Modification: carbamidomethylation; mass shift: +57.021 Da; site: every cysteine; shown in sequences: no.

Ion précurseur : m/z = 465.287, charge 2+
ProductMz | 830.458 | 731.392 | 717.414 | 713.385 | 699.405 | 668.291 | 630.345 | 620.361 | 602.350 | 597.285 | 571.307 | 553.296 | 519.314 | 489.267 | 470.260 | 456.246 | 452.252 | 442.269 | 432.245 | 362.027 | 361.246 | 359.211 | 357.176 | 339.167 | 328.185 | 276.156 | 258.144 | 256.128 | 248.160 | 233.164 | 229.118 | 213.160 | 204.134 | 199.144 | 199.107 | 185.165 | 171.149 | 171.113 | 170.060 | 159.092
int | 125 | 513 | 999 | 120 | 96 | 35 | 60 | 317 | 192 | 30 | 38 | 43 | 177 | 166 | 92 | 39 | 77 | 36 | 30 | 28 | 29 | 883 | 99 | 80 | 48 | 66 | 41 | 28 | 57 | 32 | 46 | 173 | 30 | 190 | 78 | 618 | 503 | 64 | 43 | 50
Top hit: VLPTGTITK - 0.99
PTMs: none
Theoretical neutral mass: 928.5593 Da
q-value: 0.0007
Protein match: Dihydroorotase (pyrC, O66990)
Protein positions: 121-129
Species: Aquifex aeolicus
Measured neutral mass: 928.559 Da
Order taken from the database: V1-L2, G5-T6, T8-K9
Fragment matches: PT-CO internal at 171.11; a2 at 185.17; PT internal at 199.11; b2 at 213.16; y2 at 248.16; PTG internal at 256.13; PTGT internal at 357.18; y7++ at 359.21; y3 at 361.25; PTGTI internal at 470.26; y5 at 519.31; PTGTIT internal at 571.31; y6-H2O at 602.35; y6 at 620.36; y7-H2O at 699.41; y7 at 717.41
Likely also present: VVELGGVEK, 2+, precursor 465.27. Ions: b2 at 199.14; y2 at 276.16; b3 at 328.19; y4 at 432.25; y5 at 489.27; y7 at 731.39; y8 at 830.46

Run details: Species sampled: Aquifex aeolicus. Protein cleavage by trypsin. The instrument was Q Exactive, and the fragmentation method was HCD.